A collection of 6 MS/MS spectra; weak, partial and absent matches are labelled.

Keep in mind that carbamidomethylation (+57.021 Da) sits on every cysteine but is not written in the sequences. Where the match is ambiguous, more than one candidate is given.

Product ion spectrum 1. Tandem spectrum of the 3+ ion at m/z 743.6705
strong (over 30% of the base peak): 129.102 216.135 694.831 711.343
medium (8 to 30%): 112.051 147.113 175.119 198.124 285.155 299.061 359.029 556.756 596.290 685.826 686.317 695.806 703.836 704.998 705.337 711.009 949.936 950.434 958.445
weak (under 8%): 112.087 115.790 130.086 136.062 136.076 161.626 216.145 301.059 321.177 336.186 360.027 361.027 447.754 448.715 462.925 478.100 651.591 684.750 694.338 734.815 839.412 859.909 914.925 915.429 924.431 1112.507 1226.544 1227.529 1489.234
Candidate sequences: unidentified

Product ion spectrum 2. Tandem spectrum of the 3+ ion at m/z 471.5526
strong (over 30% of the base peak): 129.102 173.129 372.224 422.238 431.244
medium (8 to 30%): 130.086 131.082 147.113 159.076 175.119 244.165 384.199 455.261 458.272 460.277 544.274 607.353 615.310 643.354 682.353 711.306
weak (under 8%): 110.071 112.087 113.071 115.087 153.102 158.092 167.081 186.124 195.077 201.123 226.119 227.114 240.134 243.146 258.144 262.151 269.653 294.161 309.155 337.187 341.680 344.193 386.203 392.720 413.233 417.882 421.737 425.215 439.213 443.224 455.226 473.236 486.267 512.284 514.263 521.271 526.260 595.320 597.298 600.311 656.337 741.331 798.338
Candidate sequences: {"TGGKEAASGTT[Phospho]PQK": 0.95}
Modified residues: phosphorylation on T11
Order not fixed by the main ion series: T1-G2, G3-K4, G9-T11, P12-Q13
Assigned peaks: 129.102 y1-18; 130.086 y1-17; 131.082 a2; 147.113 y1; 159.076 b2; 243.146 internal GGK; 258.144 y2-17; 344.193 b4; 372.224 y3; 386.203 y8-98^2+; 455.226 b5-18; 455.261 y4-98; 473.236 b5; 526.260 b6-18; 544.274 b6; 597.298 b7-18; 615.310 b7; 711.306 y6; 798.338 y7

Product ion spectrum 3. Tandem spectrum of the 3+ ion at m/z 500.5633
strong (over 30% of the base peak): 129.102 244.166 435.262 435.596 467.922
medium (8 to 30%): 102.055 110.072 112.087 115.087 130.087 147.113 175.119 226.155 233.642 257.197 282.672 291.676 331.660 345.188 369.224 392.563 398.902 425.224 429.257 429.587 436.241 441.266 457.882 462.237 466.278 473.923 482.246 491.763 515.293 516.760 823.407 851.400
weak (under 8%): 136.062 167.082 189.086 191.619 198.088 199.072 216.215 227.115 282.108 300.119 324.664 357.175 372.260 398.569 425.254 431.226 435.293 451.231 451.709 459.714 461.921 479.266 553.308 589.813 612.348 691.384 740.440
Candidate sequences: {"STRHPS[Phospho]GGSSPPPR": 0.70, "STRHPSGGS[Phospho]SPPPR": 0.20, "STRHPSGGSS[Phospho]PPPR": 0.10}
Assigned peaks (top candidate): 110.072 immonium H; 112.087 immonium R-17; 175.119 y1; 189.086 b2; 233.642 y4^2+; 324.664 b6-98^2+; 345.188 b3; 369.224 y3; 466.278 y4; 482.246 b4; 553.308 y5; 823.407 y9-98

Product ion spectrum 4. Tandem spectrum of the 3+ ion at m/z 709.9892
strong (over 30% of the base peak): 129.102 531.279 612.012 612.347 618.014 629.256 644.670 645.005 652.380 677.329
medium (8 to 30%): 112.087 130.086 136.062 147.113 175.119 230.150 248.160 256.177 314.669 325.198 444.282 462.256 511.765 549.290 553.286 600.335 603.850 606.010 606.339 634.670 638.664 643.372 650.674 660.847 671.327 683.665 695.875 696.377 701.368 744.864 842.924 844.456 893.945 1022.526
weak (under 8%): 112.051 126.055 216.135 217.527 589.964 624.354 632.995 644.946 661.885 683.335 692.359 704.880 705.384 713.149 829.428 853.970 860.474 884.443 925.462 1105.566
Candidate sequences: {"RVS[Phospho]HS[Phospho]PPPKQRSS[Phospho]PVTK": 0.75, "RVS[Phospho]HS[Phospho]PPPKQRS[Phospho]SPVTK": 0.20}
Assigned peaks (top candidate): 112.087 immonium R-17; 129.102 y1-18; 130.086 y1-17; 147.113 y1; 230.150 y2-18; 248.160 y2; 256.177 b2; 325.198 b3-98; 444.282 y4; 462.256 b4-98; 600.335 y6-98; 603.850 y11-98^2+; 629.256 b5-98; 652.380 y12-98^2+; 677.329 prec-98^3+; 692.359 y12-18^2+; 701.368 y12^2+

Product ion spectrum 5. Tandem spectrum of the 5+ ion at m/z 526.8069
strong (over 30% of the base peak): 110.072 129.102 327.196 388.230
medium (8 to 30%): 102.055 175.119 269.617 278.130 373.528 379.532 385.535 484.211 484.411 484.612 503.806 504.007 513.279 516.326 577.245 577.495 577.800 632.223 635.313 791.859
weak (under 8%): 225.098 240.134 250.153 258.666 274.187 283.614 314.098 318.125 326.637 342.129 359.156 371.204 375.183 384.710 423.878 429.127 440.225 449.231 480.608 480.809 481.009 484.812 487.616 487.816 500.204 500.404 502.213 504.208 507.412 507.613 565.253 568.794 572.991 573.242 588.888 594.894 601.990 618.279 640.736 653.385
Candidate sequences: {"KDDSHS[Phospho]AEDS[Phospho]EDEKEDHKNVR": 0.50, "KDDS[Phospho]HSAEDS[Phospho]EDEKEDHKNVR": 0.45}
Assigned peaks (top candidate): 102.055 immonium E; 110.072 immonium H; 175.119 y1; 225.098 internal SH; 250.153 y4-17^2+; 258.666 y4^2+; 274.187 y2; 283.614 b5-17^2+; 326.637 b6-98^2+; 327.196 y5^2+; 342.129 b3-17; 359.156 b3; 371.204 y3-17; 384.710 y6^2+; 385.535 y9^3+; 388.230 y3; 423.878 y10^3+; 440.225 y7-18^2+; 449.231 y7^2+; 502.213 internal EDEK; 513.279 y8^2+; 516.326 y4; 568.794 y9-18^2+; 577.800 y9^2+; 635.313 y10^2+; 653.385 y5; 791.859 y13-98^2+

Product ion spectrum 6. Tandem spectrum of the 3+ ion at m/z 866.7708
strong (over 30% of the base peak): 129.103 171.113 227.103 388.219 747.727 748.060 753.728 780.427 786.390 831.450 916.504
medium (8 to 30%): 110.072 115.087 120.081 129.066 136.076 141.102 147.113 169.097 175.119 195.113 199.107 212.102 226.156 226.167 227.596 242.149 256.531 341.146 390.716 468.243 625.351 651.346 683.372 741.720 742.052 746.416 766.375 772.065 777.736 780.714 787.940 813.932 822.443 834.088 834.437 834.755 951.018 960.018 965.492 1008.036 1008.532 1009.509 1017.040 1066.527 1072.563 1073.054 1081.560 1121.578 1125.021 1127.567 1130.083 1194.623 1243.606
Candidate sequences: {"LGAPENSGIST[Phospho]LERGQKPPPTPSGK": 0.90, "LGAPENSGIS[Phospho]TLERGQKPPPTPSGK": 0.10}
Modified residues: phosphorylation on T11
Order not fixed by the main ion series: L1-G2, P4-E5, N6-S7, G8-T11, L12-E13, R14-K17, P19-T21, P22-G24
Assigned peaks (top candidate): 129.103 y1-18; 147.113 y1; 171.113 b2; 242.149 b3; 341.146 internal PEN; 388.219 y4; 390.716 y8^2+; 468.243 b5; 625.351 y12^2+; 683.372 y7; 746.416 y14^2+; 780.427 y8; 786.390 y22^3+; 787.940 y15-98^2+; 831.450 y16-98^2+; 916.504 y18-98^2+; 960.018 y19-98^2+; 965.492 y18^2+; 1017.040 y20-98^2+; 1081.560 y21-98^2+; 1130.083 y22-98^2+

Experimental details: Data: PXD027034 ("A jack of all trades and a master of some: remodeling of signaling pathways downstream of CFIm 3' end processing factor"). Origin (species): Homo sapiens. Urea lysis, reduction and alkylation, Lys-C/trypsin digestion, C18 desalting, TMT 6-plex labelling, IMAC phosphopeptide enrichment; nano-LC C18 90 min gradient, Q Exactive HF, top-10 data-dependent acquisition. Data acquired on Q Exactive HF.